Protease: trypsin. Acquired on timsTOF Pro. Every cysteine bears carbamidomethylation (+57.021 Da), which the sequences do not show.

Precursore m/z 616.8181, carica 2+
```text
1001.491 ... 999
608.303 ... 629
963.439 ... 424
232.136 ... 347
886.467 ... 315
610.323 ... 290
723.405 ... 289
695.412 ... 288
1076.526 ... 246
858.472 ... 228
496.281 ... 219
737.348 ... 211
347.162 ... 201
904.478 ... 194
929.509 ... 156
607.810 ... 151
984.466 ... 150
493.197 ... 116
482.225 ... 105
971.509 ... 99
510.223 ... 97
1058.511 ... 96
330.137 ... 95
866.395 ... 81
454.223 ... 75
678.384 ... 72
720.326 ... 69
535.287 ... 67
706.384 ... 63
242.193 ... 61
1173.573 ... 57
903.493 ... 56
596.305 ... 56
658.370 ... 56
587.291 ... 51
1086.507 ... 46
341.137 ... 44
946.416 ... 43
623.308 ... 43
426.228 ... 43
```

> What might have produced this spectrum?
RLPENLYN[+0.9840]GR
Confidence in the match: 99%

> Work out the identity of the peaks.
232.14	y2
242.19	a2
330.14	y3-NH3
347.16	y3
454.22	int LPEN
482.23	y8 2+
493.20	y4-NH3
496.28	b4
510.22	y4
607.81	precursor-H2O 2+
608.30	precursor-NH3 2+
610.32	b5
623.31	y5
695.41	a6
706.38	b6-NH3
720.33	y6-NH3
723.41	b6
737.35	y6
858.47	a7
866.40	y7
886.47	b7
946.42	y8-NH3
963.44	y8
984.47	b8-NH3
1001.49	b8
1058.51	b9
1076.53	y9

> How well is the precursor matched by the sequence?
Calculation gives m/z 616.8227, hence an error of -7.5 ppm.

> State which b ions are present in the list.
b4, b5, b6, b7, b8 and b9.

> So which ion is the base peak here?
The peak at m/z 1001.491 is assigned to b8, which represents the first 8 residues (RLPENLYN), charge 1+.